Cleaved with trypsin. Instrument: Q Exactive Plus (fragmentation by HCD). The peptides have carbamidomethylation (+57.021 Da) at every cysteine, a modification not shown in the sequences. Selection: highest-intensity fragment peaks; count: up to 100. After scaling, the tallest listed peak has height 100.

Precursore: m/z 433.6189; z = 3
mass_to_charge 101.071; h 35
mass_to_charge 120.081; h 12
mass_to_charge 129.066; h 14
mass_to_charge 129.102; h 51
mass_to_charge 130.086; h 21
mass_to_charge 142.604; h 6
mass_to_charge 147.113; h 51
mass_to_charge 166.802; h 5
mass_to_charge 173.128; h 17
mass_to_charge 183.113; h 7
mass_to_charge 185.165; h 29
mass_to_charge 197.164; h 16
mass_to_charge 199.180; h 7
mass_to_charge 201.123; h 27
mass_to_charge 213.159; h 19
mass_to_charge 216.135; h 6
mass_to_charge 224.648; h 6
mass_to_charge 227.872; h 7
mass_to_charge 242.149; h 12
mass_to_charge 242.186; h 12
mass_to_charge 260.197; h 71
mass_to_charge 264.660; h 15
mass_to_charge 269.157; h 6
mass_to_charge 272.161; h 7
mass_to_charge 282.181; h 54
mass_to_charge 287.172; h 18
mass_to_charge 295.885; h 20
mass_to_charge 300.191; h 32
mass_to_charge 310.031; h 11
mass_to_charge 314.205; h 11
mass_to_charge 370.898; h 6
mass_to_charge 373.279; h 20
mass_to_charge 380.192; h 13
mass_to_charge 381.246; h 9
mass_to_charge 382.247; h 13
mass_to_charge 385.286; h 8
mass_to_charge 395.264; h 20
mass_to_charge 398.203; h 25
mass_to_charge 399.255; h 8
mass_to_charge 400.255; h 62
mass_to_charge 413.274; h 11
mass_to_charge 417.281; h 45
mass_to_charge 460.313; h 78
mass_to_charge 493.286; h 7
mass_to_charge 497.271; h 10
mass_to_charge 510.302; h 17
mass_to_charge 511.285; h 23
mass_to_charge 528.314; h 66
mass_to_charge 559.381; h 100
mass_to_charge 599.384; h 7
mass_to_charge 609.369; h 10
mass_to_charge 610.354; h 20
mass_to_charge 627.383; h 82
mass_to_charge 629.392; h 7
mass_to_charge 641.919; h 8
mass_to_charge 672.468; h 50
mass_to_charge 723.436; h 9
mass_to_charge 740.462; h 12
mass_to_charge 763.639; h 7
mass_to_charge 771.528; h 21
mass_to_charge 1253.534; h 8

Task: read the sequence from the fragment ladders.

Taking the precursor at m/z 433.6189 with its charge of 3+, we get a neutral mass of 1297.835 Da.

y ions read from the C-terminal end; the starting point is water plus a proton (19.018):
y1 147.113: +128.095 = K
y2 260.197: +113.084 = L/I
y3 373.279: +113.082 = L/I
y4 460.313: +87.034 = S
y5 559.381: +99.068 = V
y6 672.468: +113.087 = L/I
y7 771.528: +99.060 = V
Difference between MH+ and the last y ion: 527.31 = a stretch that the mass alone does not identify

Here is the b series, read from the N-terminus and starting from a proton (1.007):
b2 216.135: +215.128 = a mass that would fit K + S
b3 287.172: +71.037 = A
b4 400.255: +113.083 = L/I
b5 528.314: +128.059 = Q
b6 627.383: +99.069 = V
b7 740.462: +113.079 = L/I

That gives <215.128>ALQVLVSLLK; these steps do not settle the rest. Mass does not tell L from I, so L stands for either.

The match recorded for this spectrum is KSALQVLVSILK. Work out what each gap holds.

KS weighs 215.127, for the gap of 215.128.
Peptide mass: 1297.833 Da (calculated).

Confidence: very strong, 99%
Matched peaks: 147.113 is y1+; 260.197 is y2+; 373.279 is y3+; 460.313 is y4+; 559.381 is y5+; 672.468 is y6+; 771.528 is y7+; 216.135 is b2+; 287.172 is b3+; 400.255 is b4+; 528.314 is b5+; 264.660 is b5++; 627.383 is b6+; 740.462 is b7+; 129.102 is y1-H2O+; 130.086 is y1-NH3+; 242.186 is y2-H2O+; 269.157 is b3-H2O+; 382.247 is b4-H2O+; 510.302 is b5-H2O+; 511.285 is b5-NH3+; 609.369 is b6-H2O+; 610.354 is b6-NH3+; 723.436 is b7-NH3+; 599.384 is a6+; 173.128 is int SI-CO; 183.113 is int SI-H2O; 185.165 is int VL-CO; 201.123 is int SI; 213.159 is int VL; 242.149 is int LQ; 272.161 is int SAL; 282.181 is int LVS-H2O; 300.191 is int LVS; 314.205 is int SIL; 413.274 is int LVSI; 101.071 is Q immonium